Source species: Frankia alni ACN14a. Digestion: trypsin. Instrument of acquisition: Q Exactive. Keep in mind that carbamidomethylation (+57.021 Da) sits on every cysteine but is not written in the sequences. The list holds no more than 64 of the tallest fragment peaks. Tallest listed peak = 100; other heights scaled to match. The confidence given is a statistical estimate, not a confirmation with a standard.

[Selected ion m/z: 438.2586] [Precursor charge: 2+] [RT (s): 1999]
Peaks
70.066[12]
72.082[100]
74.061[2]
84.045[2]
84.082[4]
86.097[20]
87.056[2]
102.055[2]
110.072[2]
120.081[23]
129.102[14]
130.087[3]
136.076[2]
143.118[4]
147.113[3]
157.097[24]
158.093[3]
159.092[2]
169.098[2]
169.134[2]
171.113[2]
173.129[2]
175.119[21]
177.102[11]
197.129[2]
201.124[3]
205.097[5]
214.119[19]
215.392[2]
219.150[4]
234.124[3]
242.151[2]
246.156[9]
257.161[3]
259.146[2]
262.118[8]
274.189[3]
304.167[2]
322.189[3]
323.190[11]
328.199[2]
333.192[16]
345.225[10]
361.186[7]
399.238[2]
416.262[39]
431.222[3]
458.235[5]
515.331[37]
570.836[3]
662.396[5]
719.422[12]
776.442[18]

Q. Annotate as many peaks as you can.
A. 175.119 y1 +R, 274.189 y2 +V, 345.225 y3 +A, 416.262 y4 +A, 515.331 y5 +V, 662.396 y6 +F, 719.422 y7 +G, 776.442 y8 +G, 157.097 b2 +VG, 214.119 b3 +G, 361.186 b4 +F, 158.093 y1-NH3, 257.161 y2-NH3, 328.199 y3-NH3, 399.238 y4-NH3, 323.190 y6-NH3^2+, 129.102 a2, 333.192 a4, 143.118 int VA-CO, 171.113 int VA, 177.102 int GF-CO, 205.097 int GF, 242.151 int VAA, 262.118 int GGF, 304.167 int GFV, 72.082 V immonium, 120.081 F immonium

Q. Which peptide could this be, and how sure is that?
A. VGGFVAAVR (prob. 99%)

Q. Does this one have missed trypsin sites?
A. No missed sites.

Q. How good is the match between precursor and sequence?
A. Referenced to the computed m/z of 438.2585, the error is +0.2 ppm.

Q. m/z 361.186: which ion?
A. At m/z 361.186: b4, corresponding to the first 4 residues (VGGF), charge 1+.